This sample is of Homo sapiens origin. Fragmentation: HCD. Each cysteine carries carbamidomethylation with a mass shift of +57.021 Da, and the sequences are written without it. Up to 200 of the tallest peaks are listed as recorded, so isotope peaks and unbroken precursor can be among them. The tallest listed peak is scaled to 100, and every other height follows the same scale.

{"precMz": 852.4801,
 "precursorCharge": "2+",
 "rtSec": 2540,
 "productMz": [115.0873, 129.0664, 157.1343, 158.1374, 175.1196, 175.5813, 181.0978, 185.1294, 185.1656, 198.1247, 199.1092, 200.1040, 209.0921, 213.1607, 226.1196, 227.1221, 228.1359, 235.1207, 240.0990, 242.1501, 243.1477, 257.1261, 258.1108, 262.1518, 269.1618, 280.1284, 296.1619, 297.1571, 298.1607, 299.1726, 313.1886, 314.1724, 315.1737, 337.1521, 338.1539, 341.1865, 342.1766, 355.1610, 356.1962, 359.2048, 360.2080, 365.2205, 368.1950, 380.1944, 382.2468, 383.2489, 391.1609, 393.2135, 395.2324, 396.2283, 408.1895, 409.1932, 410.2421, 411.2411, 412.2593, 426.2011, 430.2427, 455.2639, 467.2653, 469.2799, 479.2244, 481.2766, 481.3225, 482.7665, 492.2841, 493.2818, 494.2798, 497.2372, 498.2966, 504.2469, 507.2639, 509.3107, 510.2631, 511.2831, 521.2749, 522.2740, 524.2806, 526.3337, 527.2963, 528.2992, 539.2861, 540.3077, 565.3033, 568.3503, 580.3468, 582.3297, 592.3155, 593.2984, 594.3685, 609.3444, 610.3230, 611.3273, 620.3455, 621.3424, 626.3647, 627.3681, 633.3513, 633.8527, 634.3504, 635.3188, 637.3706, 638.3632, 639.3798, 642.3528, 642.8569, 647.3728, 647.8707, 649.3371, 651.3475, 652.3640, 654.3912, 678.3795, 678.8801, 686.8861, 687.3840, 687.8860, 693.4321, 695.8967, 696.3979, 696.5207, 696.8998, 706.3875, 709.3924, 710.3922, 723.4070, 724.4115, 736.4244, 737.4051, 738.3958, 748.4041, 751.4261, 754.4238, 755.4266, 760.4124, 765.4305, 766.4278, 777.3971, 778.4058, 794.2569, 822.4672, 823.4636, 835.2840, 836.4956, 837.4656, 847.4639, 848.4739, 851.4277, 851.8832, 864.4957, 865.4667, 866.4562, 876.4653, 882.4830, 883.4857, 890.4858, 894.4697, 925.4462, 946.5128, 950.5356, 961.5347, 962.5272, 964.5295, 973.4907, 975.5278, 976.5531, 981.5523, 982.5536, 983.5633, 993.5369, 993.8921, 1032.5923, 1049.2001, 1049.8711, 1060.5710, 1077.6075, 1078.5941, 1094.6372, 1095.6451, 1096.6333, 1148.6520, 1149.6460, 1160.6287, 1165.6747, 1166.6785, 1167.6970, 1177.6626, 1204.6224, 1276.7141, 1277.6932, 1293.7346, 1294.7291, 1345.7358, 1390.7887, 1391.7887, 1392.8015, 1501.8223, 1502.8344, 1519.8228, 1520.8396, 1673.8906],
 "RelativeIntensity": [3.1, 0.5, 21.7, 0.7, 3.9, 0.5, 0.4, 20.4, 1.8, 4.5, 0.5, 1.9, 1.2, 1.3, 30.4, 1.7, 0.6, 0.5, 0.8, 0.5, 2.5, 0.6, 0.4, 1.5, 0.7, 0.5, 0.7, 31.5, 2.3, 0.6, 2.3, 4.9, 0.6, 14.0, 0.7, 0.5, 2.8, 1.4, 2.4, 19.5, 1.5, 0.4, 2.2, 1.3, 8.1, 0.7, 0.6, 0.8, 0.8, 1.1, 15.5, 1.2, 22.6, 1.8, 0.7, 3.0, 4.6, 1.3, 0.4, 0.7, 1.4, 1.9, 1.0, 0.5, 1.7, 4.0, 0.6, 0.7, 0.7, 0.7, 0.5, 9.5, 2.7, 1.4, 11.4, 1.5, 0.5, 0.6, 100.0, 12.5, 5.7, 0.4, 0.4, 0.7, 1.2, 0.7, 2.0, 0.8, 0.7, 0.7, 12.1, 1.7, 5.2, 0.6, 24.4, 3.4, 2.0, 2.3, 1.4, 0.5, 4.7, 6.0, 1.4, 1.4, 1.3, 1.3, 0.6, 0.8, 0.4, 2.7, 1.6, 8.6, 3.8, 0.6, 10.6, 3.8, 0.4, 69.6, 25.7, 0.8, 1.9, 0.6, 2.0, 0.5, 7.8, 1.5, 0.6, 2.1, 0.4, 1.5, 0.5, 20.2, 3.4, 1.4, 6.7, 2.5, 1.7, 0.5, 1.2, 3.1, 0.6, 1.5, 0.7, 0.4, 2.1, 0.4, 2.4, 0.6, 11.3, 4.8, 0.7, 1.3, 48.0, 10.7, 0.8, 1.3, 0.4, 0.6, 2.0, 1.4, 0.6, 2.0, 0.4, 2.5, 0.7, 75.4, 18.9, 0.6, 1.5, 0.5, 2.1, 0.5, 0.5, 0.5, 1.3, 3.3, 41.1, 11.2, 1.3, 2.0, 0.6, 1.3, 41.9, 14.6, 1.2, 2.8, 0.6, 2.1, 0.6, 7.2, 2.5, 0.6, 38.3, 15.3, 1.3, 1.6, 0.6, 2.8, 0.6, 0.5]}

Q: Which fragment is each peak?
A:
175.1196,y1
262.1518,y2
359.2048,y3
430.2427,y4
527.2963,y5
626.3647,y6
754.4238,y7
882.4830,y8
981.5523,y9
1094.6372,y10
1165.6747,y11
1293.7346,y12
647.3728,y12++
1390.7887,y13
695.8967,y13++
1519.8228,y14
760.4124,y14++
185.1294,b2
314.1724,b3
539.2861,b5
610.3230,b6
723.4070,b7
950.5356,b9
1078.5941,b10
1177.6626,b11
342.1766,y3-NH3
609.3444,y6-NH3
964.5295,y9-NH3
482.7665,y9-NH3++
1077.6075,y10-NH3
1148.6520,y11-NH3
1276.7141,y12-NH3
638.3632,y12-H2O++
686.8861,y13-H2O++
687.3840,y13-NH3++
1501.8223,y14-H2O
296.1619,b3-H2O
393.2135,b4-H2O
521.2749,b5-H2O
592.3155,b6-H2O
593.2984,b6-NH3
1160.6287,b11-NH3
157.1343,a2
582.3297,a6
185.1656,internal IV-CO
198.1247,internal PQ-CO
200.1040,internal QA
213.1607,internal IV
226.1196,internal PQ
228.1359,internal VQ
257.1261,internal QQ
297.1571,internal PQA
313.1886,internal QAI
337.1521,internal EPQ-H2O
355.1610,internal EPQ
356.1962,internal VQQ
365.2205,internal VPAP
396.2283,internal QVPA
410.2421,internal PQAI
412.2593,internal QAIV
426.2011,internal EPQA
455.2639,internal VQQV
469.2799,internal IVQQ
509.3107,internal PQAIV
637.3706,internal PQAIVQ
158.1374,a2 isotope
227.1221,internal PQ isotope
298.1607,internal PQA isotope
315.1737,b3 isotope
338.1539,internal EPQ-H2O isotope
360.2080,y3 isotope
522.2740,b5-H2O isotope
528.2992,y5 isotope
611.3273,b6 isotope
627.3681,y6 isotope
647.8707,y12++ isotope
687.8860,y13-NH3++ isotope
696.3979,y13++ isotope
696.8998,y13++ 2nd isotope
724.4115,b7 isotope
755.4266,y7 isotope
883.4857,y8 isotope
982.5536,y9 isotope
983.5633,y9 2nd isotope
1095.6451,y10 isotope
1149.6460,y11-NH3 isotope
1166.6785,y11 isotope
1294.7291,y12 isotope
1391.7887,y13 isotope
1392.8015,y13 2nd isotope
1502.8344,y14-H2O isotope

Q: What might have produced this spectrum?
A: AIEPQAIVQQVPAPSR
Match probability: 99%